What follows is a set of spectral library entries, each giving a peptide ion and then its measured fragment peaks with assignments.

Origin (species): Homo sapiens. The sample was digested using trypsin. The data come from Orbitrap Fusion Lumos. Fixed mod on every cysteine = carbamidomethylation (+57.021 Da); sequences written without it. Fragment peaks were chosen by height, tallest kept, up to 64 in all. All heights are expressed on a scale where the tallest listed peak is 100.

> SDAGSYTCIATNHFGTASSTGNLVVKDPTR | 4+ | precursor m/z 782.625
110.071 | 4 "imm H"
129.102 | 5
133.043 | 5 "imm C(cam)"
136.076 | 16 "imm Y"
157.061 | 15
173.128 | 5
175.071 | 18 "a2"
175.119 | 9 "y1"
203.066 | 46 "b2"
216.098 | 6 "internal-TN"
223.108 | 9
237.123 | 5
244.093 | 5 "internal-DAG"
246.127 | 9 "internal-CI-28"
262.086 | 12 "internal-TC"
274.103 | 15 "b3"
274.122 | 4 "internal-CI"
313.114 | 8 "b4-18"
331.124 | 7 "b4"
333.155 | 4
334.140 | 4
355.125 | 4
356.192 | 4 "y3-17"
358.208 | 4 "y6^2"
373.219 | 100 "y3"
375.169 | 4 "internal-TCI"
382.135 | 5
400.146 | 8 "b5-18"
407.742 | 4 "y7^2"
418.157 | 6 "b5"
424.194 | 4 "internal-ATNH"
464.284 | 4 "y8^2"
488.246 | 15 "y4"
616.341 | 18 "y5"
687.373 | 5 "y13^2"
701.359 | 4 "y20^3"
715.410 | 39 "y6"
725.038 | 8 "y21^3"
761.088 | 13
761.422 | 23
762.733 | 4 "y22^3"
801.928 | 9 "y16^2"
810.738 | 5
814.479 | 26 "y7"
816.076 | 7 "y23^3"
849.758 | 13 "y24^3"
875.460 | 9 "y17^2"
896.481 | 13
904.112 | 5 "y25^3"
904.448 | 9 "y25^3 M+1"
927.555 | 7 "y8"
933.129 | 4 "y26^3"
933.794 | 5
943.988 | 6 "y18^2"
952.465 | 9
970.017 | 4
1001.515 | 6
1041.600 | 4 "y9"
1051.536 | 6 "y20^2"
1087.053 | 13 "y21^2"
1098.628 | 8 "y10"
1143.596 | 4 "y22^2"
1224.114 | 7
1286.710 | 4 "y12"
Conf.: secure, 99%

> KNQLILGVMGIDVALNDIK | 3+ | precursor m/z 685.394
104.052 | 15 "imm M"
129.102 | 9 "y1-18"
136.075 | 7
143.118 | 18 "internal-LG-28"
147.112 | 11 "y1"
155.081 | 16
169.097 | 11
171.112 | 14 "internal-LG"
187.107 | 9
189.068 | 7 "internal-MG"
190.053 | 24
226.118 | 31 "b2-17"
240.134 | 6
260.196 | 18 "y2"
286.139 | 19 "internal-GID"
297.191 | 20
319.095 | 10
325.187 | 11
343.161 | 16 "internal-LND"
354.140 | 9
355.731 | 6 "b6^2"
359.027 | 6
375.222 | 9 "y3"
384.241 | 12 "b7^2"
399.222 | 9 "internal-IDVA"
414.198 | 21 "internal-ALND"
417.179 | 12 "internal-MGID"
424.254 | 9
425.178 | 10
429.088 | 7
430.088 | 8
432.157 | 8
471.261 | 6 "y4-18"
472.238 | 8 "y4-17"
484.287 | 8 "b4"
489.267 | 26 "y4"
499.290 | 8 "b9^2"
513.265 | 7
542.317 | 7
569.374 | 6 "a5"
597.372 | 29 "b5"
602.350 | 36 "y5"
650.352 | 9
673.388 | 56 "y6"
710.454 | 16 "b6"
753.461 | 8
764.409 | 8
767.478 | 44 "b7"
772.457 | 35 "y7"
815.917 | 29
838.552 | 7 "a8"
865.448 | 42
866.543 | 62 "b8"
887.483 | 100 "y8"
914.983 | 21
950.498 | 14
979.010 | 36
997.590 | 11 "b9"
1000.566 | 12 "y9"
1002.493 | 7
1054.609 | 39 "b10"
1057.589 | 46 "y10"
1188.626 | 14 "y11"
1282.712 | 8 "b12"
Conf.: secure, 99%

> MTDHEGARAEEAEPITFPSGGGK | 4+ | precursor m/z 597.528
102.055 | 3 "imm E"
120.081 | 16 "imm F"
129.102 | 2 "y1-18"
147.113 | 2 "y1"
183.149 | 9 "internal-PI-28"
185.092 | 2 "internal-PS"
211.144 | 4 "internal-PI"
215.139 | 1 "internal-IT"
221.128 | 6 "internal-TF-28"
249.123 | 2 "internal-TF"
251.634 | 12 "y6^2"
252.036 | 2
261.155 | 2 "y3"
294.181 | 10 "internal-PIT-18"
312.191 | 5 "internal-PIT"
318.177 | 8 "y4"
325.169 | 4 "y7^2"
356.156 | 1 "internal-PSGGG"
368.690 | 2
374.167 | 3
387.198 | 2 "y5-18"
405.209 | 9 "y5"
466.239 | 1
471.755 | 2 "y10-18^2"
480.761 | 5 "y10^2"
484.250 | 4 "y6-18"
485.181 | 2 "b4"
502.262 | 63 "y6"
519.801 | 1
533.731 | 1
540.737 | 3
542.266 | 1
549.735 | 3 "b10^2"
556.307 | 2
556.805 | 3
580.595 | 3
593.027 | 2 "precursor-18^4"
600.259 | 2
613.949 | 3
614.257 | 11 "b11^2"
635.777 | 3
649.330 | 15 "y7"
649.775 | 26 "b12^2"
700.299 | 10
705.290 | 9 "b13-18^2"
712.407 | 16
712.742 | 23
714.296 | 100 "b13^2"
750.378 | 34 "y8"
753.819 | 3 "b14-18^2"
762.823 | 20 "b14^2"
805.365 | 2
814.371 | 4
819.366 | 5 "b15^2"
860.883 | 9 "b16-18^2"
863.460 | 2 "y9"
869.885 | 2 "b16^2"
870.392 | 2 "b16^2 M+1"
911.421 | 1
927.517 | 2
943.410 | 3
960.515 | 2 "y10"
1298.537 | 2 "b12"
1427.584 | 6 "b13"
Conf.: secure, 99%

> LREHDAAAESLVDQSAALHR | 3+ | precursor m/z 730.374
173.129 | 3 "internal-SL-28"
175.119 | 16 "y1"
201.124 | 4 "internal-SL"
244.093 | 4 "internal-DQ"
270.108 | 4 "internal-AES-18"
288.119 | 5 "internal-AES"
312.178 | 14 "y2"
326.164 | 13 "b5^2"
347.685 | 3
361.682 | 28 "b6^2"
382.711 | 6 "y7-18^2"
383.204 | 12 "y7-17^2"
397.201 | 51 "b7^2"
418.722 | 4
425.262 | 11 "y3"
432.720 | 39 "b8^2"
449.231 | 7 "y8^2"
483.244 | 7
496.299 | 17 "y4"
497.241 | 48 "b9^2"
498.765 | 6 "y9^2"
526.760 | 4
531.752 | 100 "b10-18^2"
536.294 | 5 "b4"
540.757 | 85 "b10^2"
567.336 | 24 "y5"
574.296 | 7
583.302 | 10
588.294 | 31 "b11-18^2"
597.299 | 13 "b11^2"
646.834 | 10 "b12^2"
651.321 | 13 "b5"
654.369 | 40 "y6"
688.052 | 8
704.346 | 14 "b13^2"
712.861 | 3
722.358 | 7 "b6"
724.369 | 4 "precursor-18^3"
725.079 | 6
765.400 | 15 "y7-17"
768.377 | 5 "b14^2"
782.427 | 35 "y7"
793.396 | 16 "b7"
802.885 | 3 "b15-18^2"
803.388 | 4 "b15-18^2 M+1"
811.892 | 4 "b15^2"
836.437 | 4 "a8"
838.909 | 3
864.433 | 12 "b8"
879.440 | 3 "y8-18"
880.429 | 6 "y8-17"
882.929 | 3 "b17^2"
897.454 | 82 "y8"
979.499 | 3 "y9-17"
993.474 | 12 "b9"
996.522 | 46 "y9"
1062.497 | 13 "b10-18"
1080.508 | 13 "b10"
1109.607 | 7 "y10"
1165.594 | 7 "a11"
1193.591 | 14 "b11"
1196.638 | 9 "y11"
1292.658 | 6 "b12"
1407.684 | 6 "b13"
Conf.: secure, 99%